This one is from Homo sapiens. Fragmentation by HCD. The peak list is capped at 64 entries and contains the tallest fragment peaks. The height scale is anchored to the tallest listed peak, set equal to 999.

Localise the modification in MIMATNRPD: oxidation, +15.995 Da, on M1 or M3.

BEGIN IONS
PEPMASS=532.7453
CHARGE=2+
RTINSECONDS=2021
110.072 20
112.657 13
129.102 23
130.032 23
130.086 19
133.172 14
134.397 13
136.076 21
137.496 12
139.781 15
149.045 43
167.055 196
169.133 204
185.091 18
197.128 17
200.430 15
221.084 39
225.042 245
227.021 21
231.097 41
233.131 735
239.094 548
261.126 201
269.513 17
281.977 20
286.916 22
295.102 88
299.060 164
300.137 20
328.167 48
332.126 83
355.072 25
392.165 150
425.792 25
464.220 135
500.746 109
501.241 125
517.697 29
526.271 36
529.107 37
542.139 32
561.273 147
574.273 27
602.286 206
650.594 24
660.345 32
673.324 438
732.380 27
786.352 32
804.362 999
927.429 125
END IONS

The modification is located at M1, i.e. M(+15.99)IMATNRPD. There is a fit between b2 at 261.126 and y7 at 804.362 and M1, and none between b2 at 261.126 and y7 at 804.362 and M3.

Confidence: high, 99%
Labelled peaks:
804.36,y7
233.13,a2
673.32,y6
602.29,y5
261.13,b2
392.17,b3
501.24,y4
500.75,precursor-CH4SO²⁺
328.17,b3-CH4SO
231.10,y2
786.35,y7-H2O
197.13,b2-CH4SO